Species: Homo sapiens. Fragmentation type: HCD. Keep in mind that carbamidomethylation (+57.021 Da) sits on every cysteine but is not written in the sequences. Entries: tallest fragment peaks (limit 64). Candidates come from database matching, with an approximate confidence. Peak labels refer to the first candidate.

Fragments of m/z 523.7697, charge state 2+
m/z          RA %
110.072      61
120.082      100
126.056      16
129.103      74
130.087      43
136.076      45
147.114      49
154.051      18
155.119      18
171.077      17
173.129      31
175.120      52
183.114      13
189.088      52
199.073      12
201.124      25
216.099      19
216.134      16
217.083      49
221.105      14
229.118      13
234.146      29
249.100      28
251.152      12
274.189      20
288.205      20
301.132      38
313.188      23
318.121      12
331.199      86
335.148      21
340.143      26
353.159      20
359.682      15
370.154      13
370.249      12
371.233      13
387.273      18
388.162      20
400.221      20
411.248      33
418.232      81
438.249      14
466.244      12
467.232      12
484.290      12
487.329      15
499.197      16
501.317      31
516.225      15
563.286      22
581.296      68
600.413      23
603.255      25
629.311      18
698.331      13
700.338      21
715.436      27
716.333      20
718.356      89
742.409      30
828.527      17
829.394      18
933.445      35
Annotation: 147.11 y_1+, 234.15 y_2+, 331.20 y_3+, 418.23 y_4+, 581.30 y_5+, 718.36 y_6+, 359.68 y_6++, 933.45 y_8+, 467.23 y_8++, 201.12 b_2+, 466.24 b_4+, 629.31 b_5+, 129.10 y_1-H2O+, 130.09 y_1-NH3+, 216.13 y_2-H2O+, 313.19 y_3-H2O+, 400.22 y_4-H2O+, 563.29 y_5-H2O+, 829.39 y_7-NH3+, 183.11 b_2-H2O+, 698.33 b_6-H2O+, 173.13 a_2+, 438.25 a_4+, 216.10 int. SQ, 301.13 int. HY, 335.15 int. SQH-H2O, 353.16 int. SQH, 370.15 int. HYS-H2O, 388.16 int. HYS, 516.23 int. SQHY, 110.07 Imm-H, 136.08 Imm-Y
Ranking:
1. ISQHYSPSK, firm
Elemental formula: C46H71N13O15
Theoretical neutral mass: 1045.5193 Da
Error: +5.3 ppm
Share of listed intensity explained: 57%
Residues whose order the peaks leave open: none